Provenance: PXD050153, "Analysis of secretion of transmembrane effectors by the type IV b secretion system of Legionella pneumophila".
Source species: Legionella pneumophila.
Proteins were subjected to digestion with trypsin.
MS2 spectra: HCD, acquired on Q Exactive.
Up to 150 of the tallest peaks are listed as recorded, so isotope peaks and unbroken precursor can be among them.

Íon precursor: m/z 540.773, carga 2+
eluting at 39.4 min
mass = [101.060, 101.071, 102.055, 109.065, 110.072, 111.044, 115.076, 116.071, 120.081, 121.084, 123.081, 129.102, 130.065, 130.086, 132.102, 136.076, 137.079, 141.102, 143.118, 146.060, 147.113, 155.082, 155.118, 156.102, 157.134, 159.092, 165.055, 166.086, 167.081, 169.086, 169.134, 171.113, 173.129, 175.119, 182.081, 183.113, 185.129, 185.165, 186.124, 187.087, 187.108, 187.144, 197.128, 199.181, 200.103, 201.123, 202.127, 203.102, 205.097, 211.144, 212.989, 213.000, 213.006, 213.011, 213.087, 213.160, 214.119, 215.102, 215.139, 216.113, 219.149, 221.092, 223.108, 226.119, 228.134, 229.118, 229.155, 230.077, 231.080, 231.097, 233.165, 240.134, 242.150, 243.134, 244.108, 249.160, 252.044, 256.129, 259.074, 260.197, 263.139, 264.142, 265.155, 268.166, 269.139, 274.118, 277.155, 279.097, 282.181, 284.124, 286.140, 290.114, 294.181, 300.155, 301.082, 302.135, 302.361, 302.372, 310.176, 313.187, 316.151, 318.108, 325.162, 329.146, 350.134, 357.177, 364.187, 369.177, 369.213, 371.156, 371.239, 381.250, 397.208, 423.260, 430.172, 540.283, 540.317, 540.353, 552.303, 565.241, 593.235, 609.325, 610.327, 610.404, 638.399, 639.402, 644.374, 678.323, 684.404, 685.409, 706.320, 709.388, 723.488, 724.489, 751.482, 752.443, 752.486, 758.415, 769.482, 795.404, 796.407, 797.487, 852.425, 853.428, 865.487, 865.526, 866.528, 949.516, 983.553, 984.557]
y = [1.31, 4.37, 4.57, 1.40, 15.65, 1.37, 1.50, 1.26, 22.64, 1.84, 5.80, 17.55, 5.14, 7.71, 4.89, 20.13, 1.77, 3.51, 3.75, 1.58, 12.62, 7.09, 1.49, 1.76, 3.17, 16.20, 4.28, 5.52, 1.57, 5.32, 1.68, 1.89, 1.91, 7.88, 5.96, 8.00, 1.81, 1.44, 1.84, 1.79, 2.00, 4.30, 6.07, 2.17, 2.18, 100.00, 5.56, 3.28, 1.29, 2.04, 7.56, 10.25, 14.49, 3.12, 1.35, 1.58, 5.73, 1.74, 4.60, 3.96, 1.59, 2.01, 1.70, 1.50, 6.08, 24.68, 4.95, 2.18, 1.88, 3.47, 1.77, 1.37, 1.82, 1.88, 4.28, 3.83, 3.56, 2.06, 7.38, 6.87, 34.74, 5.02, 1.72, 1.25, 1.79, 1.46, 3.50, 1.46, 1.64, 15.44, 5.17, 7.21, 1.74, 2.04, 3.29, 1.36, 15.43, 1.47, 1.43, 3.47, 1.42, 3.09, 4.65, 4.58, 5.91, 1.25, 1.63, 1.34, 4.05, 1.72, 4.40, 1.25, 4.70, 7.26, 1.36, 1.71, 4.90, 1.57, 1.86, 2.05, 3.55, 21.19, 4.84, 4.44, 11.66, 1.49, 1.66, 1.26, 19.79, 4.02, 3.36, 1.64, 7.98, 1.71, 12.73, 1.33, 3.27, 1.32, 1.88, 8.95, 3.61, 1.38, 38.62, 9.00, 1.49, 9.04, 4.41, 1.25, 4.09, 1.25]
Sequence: DLGWGEYLK
Probability: 0.99
Modifications: none
Molecular formula: C51H73N11O15
Theoretical neutral mass: 1079.5288 Da
Explained intensity: 38%
Bonds covered: 7 of 8
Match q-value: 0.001
Measured neutral mass: 1079.531 Da
Order not fixed by the main ion series: D1-L2
Fragment matches: 102.055 immonium E, 129.102 y1-H2O, 130.086 y1-NH3, 136.076 immonium Y, 137.079 immonium Y+i, 147.113 y1, 159.092 immonium W, 201.123 a2, 202.127 a2+i, 229.118 b2, 260.197 y2, 286.140 b3, 350.134 int(GEY), 423.260 y3, 430.172 int(GWGE), 552.303 y4, 609.325 y5, 610.327 y5+i, 795.404 y6, 796.407 y6+i, 852.425 y7, 853.428 y7+i